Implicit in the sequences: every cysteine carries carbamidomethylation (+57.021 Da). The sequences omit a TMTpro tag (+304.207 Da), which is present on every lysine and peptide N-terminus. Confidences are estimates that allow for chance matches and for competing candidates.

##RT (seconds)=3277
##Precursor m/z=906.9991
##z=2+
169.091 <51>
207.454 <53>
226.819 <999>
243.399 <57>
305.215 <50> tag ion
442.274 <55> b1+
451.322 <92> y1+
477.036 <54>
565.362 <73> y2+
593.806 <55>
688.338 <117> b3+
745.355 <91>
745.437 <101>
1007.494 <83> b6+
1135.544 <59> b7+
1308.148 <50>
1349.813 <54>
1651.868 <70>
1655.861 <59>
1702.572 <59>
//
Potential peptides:
1) HMDYGVQINK (0.99)
Chemical formula: C68[13C]14H131N17[15N]4O22S
Monoisotopic mass: 1811.9849 Da
Precursor mass error: -0.7 ppm
Intensity explained: 23%
Cleavages seen: 6 of 9
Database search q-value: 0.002
Precursor neutral mass: 1811.984 Da
Residues the ladder does not order: M2-D3, Y4-V6

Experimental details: The peptides result from digestion with trypsin. MS instrument: Orbitrap Fusion Lumos.